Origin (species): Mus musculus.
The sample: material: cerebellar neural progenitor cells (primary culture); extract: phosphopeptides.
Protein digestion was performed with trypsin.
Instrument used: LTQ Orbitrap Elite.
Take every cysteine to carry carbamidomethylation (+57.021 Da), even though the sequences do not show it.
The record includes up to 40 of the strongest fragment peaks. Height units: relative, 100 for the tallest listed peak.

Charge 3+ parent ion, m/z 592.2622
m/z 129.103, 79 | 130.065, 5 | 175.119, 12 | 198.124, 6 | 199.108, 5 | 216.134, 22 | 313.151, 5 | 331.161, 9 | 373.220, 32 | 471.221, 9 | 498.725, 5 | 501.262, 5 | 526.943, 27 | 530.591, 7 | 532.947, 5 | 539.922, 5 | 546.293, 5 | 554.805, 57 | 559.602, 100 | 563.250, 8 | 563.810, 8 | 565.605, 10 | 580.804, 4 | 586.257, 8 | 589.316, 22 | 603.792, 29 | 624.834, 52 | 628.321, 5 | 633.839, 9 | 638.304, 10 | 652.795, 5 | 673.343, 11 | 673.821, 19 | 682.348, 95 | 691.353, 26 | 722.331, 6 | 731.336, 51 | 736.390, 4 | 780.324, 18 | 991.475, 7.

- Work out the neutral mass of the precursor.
  It is 1773.765 Da, since (m/z − 1.00728) × 3 gives that value.

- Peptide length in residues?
  It has 14 residues.

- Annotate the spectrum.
  175.119 y1 +R
373.220 y3 +PT
498.725 y7^2+
603.792 y9^2+ +PI
780.324 y12^2+ +DAS(+79.97)
563.250 y13^3+ +K
216.134 b2 +SK
331.161 b3 +D
628.321 y5-98
554.805 y9-98^2+
638.304 y10-98^2+
673.821 y11-98^2+
731.336 y12-98^2+
198.124 b2-18
199.108 b2-17
313.151 b3-18
471.221 b5-98
652.795 b11-98^2+
559.602 precursor-98^3+
586.257 precursor-18^3+

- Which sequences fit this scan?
    SKDAS(+79.97)PINRWS(+79.97)PTR 0.99